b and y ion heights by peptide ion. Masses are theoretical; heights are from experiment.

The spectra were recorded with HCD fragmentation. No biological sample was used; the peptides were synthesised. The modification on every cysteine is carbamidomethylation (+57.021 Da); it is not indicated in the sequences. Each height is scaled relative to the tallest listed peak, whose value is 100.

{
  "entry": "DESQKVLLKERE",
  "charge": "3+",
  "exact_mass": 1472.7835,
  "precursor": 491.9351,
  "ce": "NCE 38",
  "m_z": [148.060, 245.077, 281.153, 294.635, 304.162, 332.109, 337.695, 394.237, 433.204, 443.771, 460.167, 507.819, 561.299, 571.848, 588.262, 615.364, 674.383, 679.886, 687.331, 787.467, 800.415, 886.536, 1014.631],
  "ab": [2, 44, 6, 1, 27, 5, 10, 9, 51, 7, 7, 24, 100, 2, 6, 27, 79, 1, 21, 86, 6, 51, 17],
  "assignment": ["y1", "b2", "y4 2+", "b5 2+", "y2", "b3", "y5 2+", "y6 2+", "y3", "y7 2+", "b4", "y8 2+", "y4", "y9 2+", "b5", "y10 2+", "y5", "y11 2+", "b6", "y6", "b7", "y7", "y8"]
}

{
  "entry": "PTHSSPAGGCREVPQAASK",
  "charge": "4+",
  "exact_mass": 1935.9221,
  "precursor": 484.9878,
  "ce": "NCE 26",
  "m_z": [147.113, 212.103, 234.145, 255.619, 301.169, 304.145, 305.182, 336.167, 339.664, 368.175, 376.219, 413.184, 423.199, 446.207, 476.574, 478.558, 504.278, 505.584, 510.231, 521.244, 573.290, 580.281, 601.330, 601.801, 613.964, 619.273, 630.312, 665.830, 668.807, 678.321, 714.357, 781.362, 801.389, 816.881],
  "ab": [4, 3, 7, 19, 20, 13, 6, 5, 12, 1, 13, 8, 3, 5, 100, 1, 5, 3, 25, 2, 2, 1, 22, 12, 4, 16, 99, 48, 32, 3, 54, 3, 1, 1],
  "assignment": ["y1", "b4 2+", "y2", "b5 2+", "y6 2+", "b6 2+", "y3", "b3", "b7 2+", "b8 2+", "y4", "b12 3+", "b4", "b13 3+", "y14 3+", "b14 3+", "y5", "y15 3+", "b5", "b15 3+", "y10 2+", "y17 3+", "y6", "y11 2+", "y18 3+", "b12 2+", "y12 2+", "y13 2+", "b13 2+", "b7", "y14 2+", "b15 2+", "y16 2+", "b16 2+"]
}

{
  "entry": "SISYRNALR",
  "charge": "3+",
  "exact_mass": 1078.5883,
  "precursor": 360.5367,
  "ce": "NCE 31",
  "m_z": [175.119, 201.123, 288.203, 315.196, 359.240, 396.727, 440.243, 473.283, 496.785],
  "ab": [20, 4, 2, 2, 3, 5, 100, 13, 5],
  "assignment": ["y1", "b2", "y2", "y5 2+", "y3", "y6 2+", "y7 2+", "y4", "y8 2+"]
}

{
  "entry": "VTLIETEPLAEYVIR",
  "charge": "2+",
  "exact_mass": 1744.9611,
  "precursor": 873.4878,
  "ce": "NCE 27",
  "m_z": [175.119, 201.123, 288.203, 314.207, 387.271, 427.292, 480.779, 550.335, 556.334, 657.382, 679.377, 716.888, 750.414, 786.424, 863.499, 960.551, 1089.594, 1190.642, 1319.684, 1432.768, 1545.852],
  "ab": [4, 7, 3, 19, 3, 12, 4, 6, 8, 3, 5, 2, 8, 5, 2, 100, 22, 38, 44, 12, 2],
  "assignment": ["y1", "b2", "y2", "b3", "y3", "b4", "y8 2+", "y4", "b5", "b6", "y5", "y12 2+", "y6", "b7", "y7", "y8", "y9", "y10", "y11", "y12", "y13"]
}

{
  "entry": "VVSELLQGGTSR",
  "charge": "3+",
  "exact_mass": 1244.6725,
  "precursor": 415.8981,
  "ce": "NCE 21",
  "m_z": [175.119, 199.144, 286.176, 303.154, 363.199, 415.219, 420.220, 477.242, 528.303, 573.809, 605.300, 641.387, 718.384, 831.468],
  "ab": [7, 29, 4, 15, 3, 65, 9, 100, 52, 2, 44, 15, 6, 3],
  "assignment": ["y1", "b2", "b3", "y6 2+", "y3", "b4", "y4", "y5", "b5", "y11 2+", "y6", "b6", "y7", "y8"]
}

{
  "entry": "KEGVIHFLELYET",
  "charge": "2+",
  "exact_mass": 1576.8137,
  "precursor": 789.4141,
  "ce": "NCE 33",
  "m_z": [120.066, 249.108, 258.145, 315.166, 332.692, 406.227, 412.171, 414.235, 462.769, 525.255, 527.290, 582.800, 583.832, 664.378, 665.364, 729.885, 811.446, 924.530, 1051.510, 1053.573, 1164.594, 1166.657, 1329.720],
  "ab": [13, 8, 5, 1, 11, 18, 5, 6, 21, 1, 100, 1, 51, 22, 18, 6, 17, 13, 2, 30, 1, 29, 10],
  "assignment": ["y1", "y2", "b2", "b3", "b6 2+", "b7 2+", "y3", "b4", "b8 2+", "y4", "b9 2+", "y9 2+", "b10 2+", "b6", "b11 2+", "b12 2+", "b7", "b8", "y8", "b9", "y9", "b10", "b11"]
}

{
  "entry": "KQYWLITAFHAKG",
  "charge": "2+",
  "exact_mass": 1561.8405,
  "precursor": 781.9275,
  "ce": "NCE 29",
  "m_z": [204.134, 275.171, 412.230, 420.224, 559.299, 644.846, 680.364, 731.383, 744.411, 832.472, 844.468, 957.552, 1004.556, 1143.631, 1151.625, 1288.684, 1306.694, 1434.753],
  "ab": [50, 39, 59, 36, 34, 50, 49, 51, 47, 39, 91, 75, 25, 78, 53, 22, 100, 32],
  "assignment": ["y2", "y3", "y4", "b3", "y5", "b10 2+", "b11 2+", "y7", "b12 2+", "b6", "y8", "y9", "b8", "y10", "b9", "b10", "y11", "y12"]
}

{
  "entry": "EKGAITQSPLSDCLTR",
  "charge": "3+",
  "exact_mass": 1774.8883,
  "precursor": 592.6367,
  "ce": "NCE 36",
  "m_z": [175.119, 258.145, 276.167, 386.203, 389.251, 481.242, 499.287, 524.758, 549.281, 600.335, 664.308, 728.394, 751.340, 815.426, 864.424, 961.477, 1048.509],
  "ab": [11, 3, 7, 4, 6, 13, 6, 2, 37, 3, 21, 6, 100, 8, 37, 70, 19],
  "assignment": ["y1", "b2", "y2", "b4", "y3", "y8 2+", "b5", "y9 2+", "y4", "b6", "y5", "b7", "y6", "b8", "y7", "y8", "y9"]
}